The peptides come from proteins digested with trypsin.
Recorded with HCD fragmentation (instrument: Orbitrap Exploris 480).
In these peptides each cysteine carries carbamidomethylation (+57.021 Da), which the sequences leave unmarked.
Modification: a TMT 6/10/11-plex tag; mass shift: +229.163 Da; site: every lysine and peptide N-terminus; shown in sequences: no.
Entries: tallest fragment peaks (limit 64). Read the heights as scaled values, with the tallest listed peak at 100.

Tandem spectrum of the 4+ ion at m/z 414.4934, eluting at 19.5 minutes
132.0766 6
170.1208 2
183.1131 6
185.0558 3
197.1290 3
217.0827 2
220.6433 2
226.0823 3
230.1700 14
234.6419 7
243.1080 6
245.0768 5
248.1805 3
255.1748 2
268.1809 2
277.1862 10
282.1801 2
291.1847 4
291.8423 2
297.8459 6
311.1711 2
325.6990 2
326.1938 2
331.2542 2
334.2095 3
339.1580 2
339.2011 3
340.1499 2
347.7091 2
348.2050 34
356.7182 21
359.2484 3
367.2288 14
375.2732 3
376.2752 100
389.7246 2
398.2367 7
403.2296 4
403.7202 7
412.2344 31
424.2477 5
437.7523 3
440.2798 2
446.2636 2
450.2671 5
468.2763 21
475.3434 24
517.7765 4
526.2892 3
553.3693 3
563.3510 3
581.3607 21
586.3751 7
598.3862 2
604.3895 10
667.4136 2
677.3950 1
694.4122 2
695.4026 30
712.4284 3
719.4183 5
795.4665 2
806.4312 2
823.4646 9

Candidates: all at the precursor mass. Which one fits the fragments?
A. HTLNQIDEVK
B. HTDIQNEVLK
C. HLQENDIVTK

Answer A: HTLNQIDEVK. Matched b and y ions stand at 14 for A, 4 for B and 2 for C.

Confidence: confident, 99%
Marked peaks: 376.2752 (y1), 475.3434 (y2), 604.3895 (y3), 719.4183 (y4), 367.2288 (b1), 468.2763 (b2), 234.6419 (b2++), 581.3607 (b3), 291.1847 (b3++), 695.4026 (b4), 348.2050 (b4++), 823.4646 (b5), 412.2344 (b5++), 526.2892 (b7++), 359.2484 (y1-NH3), 586.3751 (y3-H2O), 450.2671 (b2-H2O), 563.3510 (b3-H2O), 282.1801 (b3-H2O++), 677.3950 (b4-H2O), 339.2011 (b4-H2O++), 806.4312 (b5-NH3), 403.2296 (b5-H2O++), 403.7202 (b5-NH3++), 517.7765 (b7-NH3++), 440.2798 (a2), 553.3693 (a3), 795.4665 (a5), 217.0827 (internal DE-CO), 243.1080 (internal NQ), 245.0768 (internal DE), 230.1700 (tag ion)